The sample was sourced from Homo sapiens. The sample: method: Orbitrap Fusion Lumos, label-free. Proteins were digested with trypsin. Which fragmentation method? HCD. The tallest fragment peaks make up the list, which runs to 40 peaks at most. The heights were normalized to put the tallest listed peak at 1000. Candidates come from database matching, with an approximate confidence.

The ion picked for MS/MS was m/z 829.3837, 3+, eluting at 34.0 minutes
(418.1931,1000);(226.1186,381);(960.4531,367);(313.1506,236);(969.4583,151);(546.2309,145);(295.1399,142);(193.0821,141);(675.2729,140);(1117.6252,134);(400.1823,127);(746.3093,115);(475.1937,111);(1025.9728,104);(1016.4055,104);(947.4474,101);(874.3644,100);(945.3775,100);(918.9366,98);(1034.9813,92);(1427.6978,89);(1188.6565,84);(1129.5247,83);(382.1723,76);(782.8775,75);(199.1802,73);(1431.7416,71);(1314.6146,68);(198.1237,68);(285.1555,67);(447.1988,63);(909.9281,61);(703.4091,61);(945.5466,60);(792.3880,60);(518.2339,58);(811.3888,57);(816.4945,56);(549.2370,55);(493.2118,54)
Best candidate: YSSHAEAQAAINALHGSQTMPGASS (0.99)
Mods: none
Elemental formula: C103H160N32O38S
Theoretical neutral mass: 2485.1292 Da
Mass error: +0.0 ppm
Bonds covered: 14 of 24
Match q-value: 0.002
Protein: CUGBP Elav-like family member 4 (CELF4, Q9BZC1)
Protein positions: 199-223
Measured neutral mass: 2485.129 Da
Termini: one end was not made by the enzyme
Order taken from the database: Y1-H4, A9-I11, N12-A13, S17-Q18, P21-A23
Interpreted peaks:
(418.1931,1000) [y5];(226.1186,381) [PGA internal];(960.4531,367) [b19-H2O^2];(313.1506,236) [PGAS internal];(969.4583,151) [b19^2];(546.2309,145) [b5];(295.1399,142) [n/a];(193.0821,141) [y2];(675.2729,140) [b6];(1117.6252,134) [n/a];(400.1823,127) [y5-H2O];(746.3093,115) [b7];(475.1937,111) [b4];(1025.9728,104) [b20-H2O^2];(1016.4055,104) [n/a];(947.4474,101) [n/a];(874.3644,100) [b8];(945.3775,100) [n/a];(918.9366,98) [b18^2];(1034.9813,92) [b20^2];(1427.6978,89) [b14];(1188.6565,84) [n/a];(1129.5247,83) [b11];(382.1723,76) [n/a];(782.8775,75) [b15^2];(199.1802,73) [n/a];(1431.7416,71) [n/a];(1314.6146,68) [b13];(198.1237,68) [n/a];(285.1555,67) [n/a];(447.1988,63) [a4];(909.9281,61) [b18-H2O^2];(703.4091,61) [n/a];(945.5466,60) [n/a];(792.3880,60) [n/a];(518.2339,58) [a5];(811.3888,57) [b16^2];(816.4945,56) [n/a];(549.2370,55) [y6];(493.2118,54) [n/a]